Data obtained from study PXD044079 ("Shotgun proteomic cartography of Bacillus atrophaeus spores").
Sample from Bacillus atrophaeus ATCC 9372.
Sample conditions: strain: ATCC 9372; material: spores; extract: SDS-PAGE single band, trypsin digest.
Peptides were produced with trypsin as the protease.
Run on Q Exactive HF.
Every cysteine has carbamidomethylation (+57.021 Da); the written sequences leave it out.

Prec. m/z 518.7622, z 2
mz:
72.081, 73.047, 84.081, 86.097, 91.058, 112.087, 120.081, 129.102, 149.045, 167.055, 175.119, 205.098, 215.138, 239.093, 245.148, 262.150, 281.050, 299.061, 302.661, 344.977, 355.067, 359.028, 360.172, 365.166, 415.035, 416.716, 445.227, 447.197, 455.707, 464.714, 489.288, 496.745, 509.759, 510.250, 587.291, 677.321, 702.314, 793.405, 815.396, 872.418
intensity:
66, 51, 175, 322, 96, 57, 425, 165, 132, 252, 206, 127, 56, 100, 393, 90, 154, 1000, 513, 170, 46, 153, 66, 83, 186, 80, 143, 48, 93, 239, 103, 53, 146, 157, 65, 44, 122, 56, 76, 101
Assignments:
y1 +R	175.12
y4 +GRT	489.29
y4^2	245.15
y5^2 +D	302.66
y6^2 +D	360.17
y7^2 +L	416.72
y8^2 +G	445.23
b2 +FG	205.10
y5-NH3	587.29
y6-NH3	702.31
y7-NH3	815.40
y8-NH3	872.42
prec-H2O^2	509.76
prec-NH3^2	510.25
Imm-L/I	86.10
Imm-R-NH3	112.09
Imm-F	120.08
Proposed peptide: FGLDDGRTR
Certainty: 0.99
Modifications: none
Elemental formula: C43H69N15O15
Precursor error: +0.1 ppm
Intensity explained: 47%
Cleavages seen: 6 of 8
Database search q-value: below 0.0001
Source protein: RNA polymerase sigma factor SigA (sigA, A0ABM5LZD1)
Precursor neutral mass: 1035.510 Da
Residues the ladder does not order: G6-T8